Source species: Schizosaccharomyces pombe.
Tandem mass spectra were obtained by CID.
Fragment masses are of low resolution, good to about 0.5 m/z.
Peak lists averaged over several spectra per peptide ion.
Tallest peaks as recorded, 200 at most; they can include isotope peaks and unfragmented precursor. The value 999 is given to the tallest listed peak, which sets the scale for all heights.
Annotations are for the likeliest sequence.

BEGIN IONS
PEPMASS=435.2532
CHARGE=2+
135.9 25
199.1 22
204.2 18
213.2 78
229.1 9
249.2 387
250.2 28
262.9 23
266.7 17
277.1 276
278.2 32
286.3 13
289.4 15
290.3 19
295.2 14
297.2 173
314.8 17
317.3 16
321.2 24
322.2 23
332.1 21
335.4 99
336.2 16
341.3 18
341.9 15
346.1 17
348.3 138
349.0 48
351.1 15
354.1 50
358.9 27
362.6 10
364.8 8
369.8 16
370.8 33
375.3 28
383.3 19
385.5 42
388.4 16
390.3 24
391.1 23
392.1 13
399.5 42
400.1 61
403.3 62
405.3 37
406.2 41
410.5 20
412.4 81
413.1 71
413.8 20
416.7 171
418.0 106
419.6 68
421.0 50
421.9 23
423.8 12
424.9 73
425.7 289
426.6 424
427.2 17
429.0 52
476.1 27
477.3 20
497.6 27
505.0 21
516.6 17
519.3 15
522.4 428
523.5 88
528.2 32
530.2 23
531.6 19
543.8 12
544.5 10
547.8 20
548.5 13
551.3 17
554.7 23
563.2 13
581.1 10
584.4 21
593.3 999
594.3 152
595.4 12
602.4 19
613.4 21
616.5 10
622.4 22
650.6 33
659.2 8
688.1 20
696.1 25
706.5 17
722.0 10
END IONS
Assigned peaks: 249.2 a2, 277.1 b2, 297.2 y5^2, 348.3 b3, 426.6 precursor-H2O^2, 522.4 y4, 523.5 y4 iso1, 593.3 y5, 594.3 y5 iso1
Sequence: YIAPHLR, moderate, 80%; else none of these, very weak, 20%